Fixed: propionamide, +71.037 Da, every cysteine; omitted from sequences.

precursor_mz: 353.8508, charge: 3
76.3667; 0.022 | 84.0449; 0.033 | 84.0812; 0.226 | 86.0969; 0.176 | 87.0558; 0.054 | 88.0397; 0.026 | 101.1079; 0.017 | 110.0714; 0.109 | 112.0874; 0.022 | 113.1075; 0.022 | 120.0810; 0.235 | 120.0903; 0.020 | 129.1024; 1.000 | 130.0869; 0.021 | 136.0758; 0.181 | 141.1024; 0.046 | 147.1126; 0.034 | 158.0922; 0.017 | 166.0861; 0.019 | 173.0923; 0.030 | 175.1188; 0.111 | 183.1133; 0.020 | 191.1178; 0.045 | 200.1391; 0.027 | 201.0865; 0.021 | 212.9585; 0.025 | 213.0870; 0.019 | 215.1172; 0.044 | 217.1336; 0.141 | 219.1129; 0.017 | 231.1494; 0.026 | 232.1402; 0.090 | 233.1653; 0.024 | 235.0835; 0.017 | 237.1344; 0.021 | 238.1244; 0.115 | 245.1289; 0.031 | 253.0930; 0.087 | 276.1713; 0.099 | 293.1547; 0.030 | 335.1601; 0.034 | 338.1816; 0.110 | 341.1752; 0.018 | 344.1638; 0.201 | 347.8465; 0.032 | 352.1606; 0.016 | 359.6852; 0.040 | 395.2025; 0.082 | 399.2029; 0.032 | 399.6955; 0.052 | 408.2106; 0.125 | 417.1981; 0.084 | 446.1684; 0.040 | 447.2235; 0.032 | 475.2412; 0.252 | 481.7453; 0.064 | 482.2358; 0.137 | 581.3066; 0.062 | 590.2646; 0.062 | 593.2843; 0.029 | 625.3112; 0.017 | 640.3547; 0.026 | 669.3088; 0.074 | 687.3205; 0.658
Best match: PFKPDHYR - confident, 99%
Theoretical neutral mass: 1058.5298 Da | Error: +0.8 ppm | Share of listed intensity explained: 56% | Cleavages seen: 7 of 7 | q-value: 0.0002 | Taxon: Bos taurus | Cleavage: one end was not made by the enzyme | Stretches of unproven order: none
Explained peaks:
  687.3205 y5+
  475.2412 y3+
  120.0810 imm F
  84.0812 imm K-NH3
  344.1638 y5++
  136.0758 imm Y
  217.1336 a2+
  408.2106 y6++
  238.1244 y3++
  175.1188 y1+
  338.1816 y2+
  110.0714 imm H
  276.1713 internal-FK
  253.0930 internal-DH
  669.3088 y5-H2O+
  481.7453 y7++
  590.2646 y4+
  399.6955 y6-NH3++
  335.1601 y5-H2O++
  347.8465 precursor-H2O+++
  399.2029 y6-H2O++
  245.1289 b2+
  293.1547 b5++
  88.0397 imm D
  112.0874 imm R-NH3
  213.0870 internal-PD
  158.0922 y1-NH3+
  101.1079 imm K

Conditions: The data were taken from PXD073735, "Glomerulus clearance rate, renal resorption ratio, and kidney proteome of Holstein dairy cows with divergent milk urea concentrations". The sample under study is from Bos taurus. The sample: strain: German Holstein; material: kidney cortex and medulla; medium: total mixed ration, 15% crude protein. Proteolysis was carried out with trypsin. For these measurements the instrument was Q Exactive HF.